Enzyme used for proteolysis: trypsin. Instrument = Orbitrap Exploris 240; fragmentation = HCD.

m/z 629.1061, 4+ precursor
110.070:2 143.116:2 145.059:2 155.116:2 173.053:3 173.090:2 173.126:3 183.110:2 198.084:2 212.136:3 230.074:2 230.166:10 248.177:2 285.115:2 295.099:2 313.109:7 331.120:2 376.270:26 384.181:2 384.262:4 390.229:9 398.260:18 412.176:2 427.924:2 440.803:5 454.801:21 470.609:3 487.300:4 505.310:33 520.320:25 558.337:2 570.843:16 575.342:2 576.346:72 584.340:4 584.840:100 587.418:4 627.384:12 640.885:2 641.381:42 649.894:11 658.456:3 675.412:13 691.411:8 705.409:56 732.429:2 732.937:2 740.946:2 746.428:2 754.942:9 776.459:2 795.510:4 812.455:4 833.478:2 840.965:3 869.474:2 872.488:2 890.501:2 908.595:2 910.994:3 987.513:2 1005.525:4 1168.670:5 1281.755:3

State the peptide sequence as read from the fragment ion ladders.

Converting the precursor at m/z 629.1061 (4+) to neutral mass gives 2512.395 Da.

From a start of water plus a proton (19.018), the y ions read from the C-terminal end:
y1 376.270: +357.252 = K(+229.16)
y2 505.310: +129.040 = E
y3 576.346: +71.036 = A
y4 675.412: +99.066 = V
y5 776.459: +101.047 = T
y6 833.478: +57.019 = G
y7 890.501: +57.023 = G
y8 1005.525: +115.024 = a gap consistent with D
Remaining mass between the last y ion and MH+: 1507.88 = a stretch of undetermined residues

Reading from the N-terminal end, the b series starts at a proton (1.007):
b1 587.418: +586.411 = K(+229.16) with the terminal +229.16
b2 658.456: +71.038 = A
b3 795.510: +137.054 = H
b4 908.595: +113.085 = L/I
b6 1168.670: +260.075 = a gap consistent with E + M
b7 1281.755: +113.085 = L/I

From b 1281.755, y 1005.525 and the neutral mass: 227.13 = a gap consistent with A + R, or L/I + N, or Q + V

What the steps support is (tmt)-K(tmt)AHL[260.075]L[227.13][115.024]GGTVAEK(tmt); they leave the rest open. Any L could be I.

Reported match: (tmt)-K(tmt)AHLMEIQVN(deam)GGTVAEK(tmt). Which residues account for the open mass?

Gap 260.075 -> ME (260.083)
Gap 227.13 -> QV (227.127)
Gap 115.024 -> N(deam) (115.027)
Peptide mass: 2512.429 Da (calculated).

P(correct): 0.99
Labelled peaks: y1+ (376.270), y2+ (505.310), y3+ (576.346), y4+ (675.412), y5+ (776.459), y6+ (833.478), y7+ (890.501), y8+ (1005.525), b1+ (587.418), b2+ (658.456), b3+ (795.510), b3++ (398.260), b4+ (908.595), b4++ (454.801), b5++ (520.320), b6+ (1168.670), b6++ (584.840), b6+++ (390.229), b7+ (1281.755), b7++ (641.381), b7+++ (427.924), b8++ (705.409), b8+++ (470.609), b9++ (754.942), b10++ (812.455), b11++ (840.965), b12++ (869.474), y2-H2O+ (487.300), y3-H2O+ (558.337), y7-H2O+ (872.488), y8-H2O+ (987.513), b9-NH3++ (746.428), b13-H2O++ (910.994), int(N(deam)G-CO) (145.059), int(N(deam)G) (173.053), int(N(deam)GG) (230.074), int(N(deam)GGT) (331.120), imm H (110.070), cleaved tag (230.166)